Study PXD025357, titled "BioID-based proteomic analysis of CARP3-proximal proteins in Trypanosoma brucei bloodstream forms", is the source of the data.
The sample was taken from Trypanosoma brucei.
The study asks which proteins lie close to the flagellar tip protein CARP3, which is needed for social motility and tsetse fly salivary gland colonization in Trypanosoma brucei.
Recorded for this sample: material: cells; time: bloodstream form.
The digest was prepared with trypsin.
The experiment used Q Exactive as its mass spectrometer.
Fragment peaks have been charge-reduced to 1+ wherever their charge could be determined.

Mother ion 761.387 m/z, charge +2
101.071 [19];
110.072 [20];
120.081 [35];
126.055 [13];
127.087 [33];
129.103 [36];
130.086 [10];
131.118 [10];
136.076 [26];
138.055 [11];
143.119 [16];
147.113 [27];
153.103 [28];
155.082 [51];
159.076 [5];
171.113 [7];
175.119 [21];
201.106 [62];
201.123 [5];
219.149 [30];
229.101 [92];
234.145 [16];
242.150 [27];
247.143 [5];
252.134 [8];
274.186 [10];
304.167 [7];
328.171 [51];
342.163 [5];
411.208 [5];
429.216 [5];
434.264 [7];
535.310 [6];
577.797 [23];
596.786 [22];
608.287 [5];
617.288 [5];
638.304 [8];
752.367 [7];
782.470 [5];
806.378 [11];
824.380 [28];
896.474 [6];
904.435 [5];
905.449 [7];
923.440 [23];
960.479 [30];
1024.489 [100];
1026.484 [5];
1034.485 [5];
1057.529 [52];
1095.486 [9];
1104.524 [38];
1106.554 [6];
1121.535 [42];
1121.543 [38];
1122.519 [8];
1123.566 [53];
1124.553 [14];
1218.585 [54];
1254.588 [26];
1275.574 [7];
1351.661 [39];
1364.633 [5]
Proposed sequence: VAPMVTVEC[Carbamidomethyl]TTVSK
Reliability: almost certain, 99%
Modified residues: carbamidomethylation on C9
Molecular formula: C64H112N16O22S2
Backbone bonds with an ion: 10 of 13
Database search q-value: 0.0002
From protein: Mu-adaptin 1, putative (Tb07.13M20.120, Q57YC8)
Taxon: Trypanosoma brucei
Measured neutral mass: 1520.759 Da
Order not fixed by the main ion series: V1-A2, E8-C9, T11-V12
Marked peaks: y1 = 147.113; y2 = 234.145; y4 = 434.264; y5 = 535.310; y7 = 824.380; y8 = 923.440; y9 = 1024.489; y10 = 1123.566; y11 = 1254.588; y12 = 1351.661; b2 = 171.113; y1-H2O = 129.103; y1-NH3 = 130.086; y7-H2O = 806.378; y8-H2O = 905.449; y10-NH3 = 1106.554; b2-H2O = 153.103; a2 = 143.119; parent-H2O++ = 752.367; int PMV = 328.171; int PMVT = 429.216